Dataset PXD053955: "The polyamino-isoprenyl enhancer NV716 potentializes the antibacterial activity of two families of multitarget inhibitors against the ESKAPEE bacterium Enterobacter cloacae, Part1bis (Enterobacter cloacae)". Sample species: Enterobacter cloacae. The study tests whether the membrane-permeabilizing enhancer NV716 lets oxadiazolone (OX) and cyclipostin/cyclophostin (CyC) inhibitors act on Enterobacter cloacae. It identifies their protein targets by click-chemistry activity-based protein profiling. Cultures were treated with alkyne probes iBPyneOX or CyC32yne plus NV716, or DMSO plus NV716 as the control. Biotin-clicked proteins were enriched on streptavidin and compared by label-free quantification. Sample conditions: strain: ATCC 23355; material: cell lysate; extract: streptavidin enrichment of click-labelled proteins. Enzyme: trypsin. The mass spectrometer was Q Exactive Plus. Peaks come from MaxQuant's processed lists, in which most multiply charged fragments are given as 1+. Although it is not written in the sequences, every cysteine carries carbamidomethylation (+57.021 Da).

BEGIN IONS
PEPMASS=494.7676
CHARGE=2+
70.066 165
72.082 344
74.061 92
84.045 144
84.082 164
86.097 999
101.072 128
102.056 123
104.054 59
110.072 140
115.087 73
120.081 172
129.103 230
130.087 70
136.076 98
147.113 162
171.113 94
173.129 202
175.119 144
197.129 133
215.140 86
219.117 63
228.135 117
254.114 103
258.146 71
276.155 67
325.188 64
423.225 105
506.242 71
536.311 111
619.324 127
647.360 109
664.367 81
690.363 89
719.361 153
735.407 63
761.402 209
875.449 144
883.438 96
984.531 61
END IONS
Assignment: LNAAIEAMR
Confidence: confident
PTMs: none
Molecular formula: C41H73N13O13S
Calculated mass: 987.5172 Da
Cleavages seen: 6 of 8
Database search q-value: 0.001
Protein: Tar ligand binding domain-containing protein (HWQ14_02370, A0A7H8U9R5)
Residues: 252-260
Organism: Enterobacter cloacae
Order not shown by the fragments: E6-M8
Ion assignments:
84.045 imm(E-H2O)
86.097 imm(L/I)
102.056 imm(E)
104.054 imm(M)
175.119 y1
228.135 b2
506.242 y4
619.324 y5
690.363 y6
761.402 y7
875.449 y8